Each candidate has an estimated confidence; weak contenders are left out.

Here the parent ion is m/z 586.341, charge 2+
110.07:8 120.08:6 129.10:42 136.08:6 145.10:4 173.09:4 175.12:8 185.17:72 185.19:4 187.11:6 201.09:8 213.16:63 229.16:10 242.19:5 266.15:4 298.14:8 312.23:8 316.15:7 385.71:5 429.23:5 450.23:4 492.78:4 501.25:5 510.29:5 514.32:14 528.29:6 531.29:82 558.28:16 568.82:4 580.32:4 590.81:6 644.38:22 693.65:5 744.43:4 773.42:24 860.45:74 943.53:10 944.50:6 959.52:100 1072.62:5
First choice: VIVSEIPGTTR (confidence 0.99)
Calculated monoisotopic mass: 1170.6608 Da
Intensity explained: 72%
Bonds covered: 6 of 10
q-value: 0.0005
Ions assigned:
y1: 175.12
y5: 531.29
y5 2+: 266.15
y6: 644.38
y7: 773.42
y8: 860.45
y9: 959.52
b2: 213.16
b3: 312.23
y10-NH3 2+: 528.29
b5-H2O: 510.29
a2: 185.17
internal VS: 187.11
internal VSE-H2O: 298.14
internal VSE: 316.15
internal IVSE: 429.23

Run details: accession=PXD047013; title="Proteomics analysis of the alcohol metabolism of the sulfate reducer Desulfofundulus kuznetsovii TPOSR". This one is from Desulfofundulus sp. TPOSR. Recorded for this sample: strain: TPOSR (DSM 110707); genome: GCF_011393055.1; material: cells; treatment: methanol (20 mM) as electron donor; time: mid-exponential phase. The digest was prepared with trypsin. Instrument: Orbitrap Exploris 480 (fragmentation by HCD).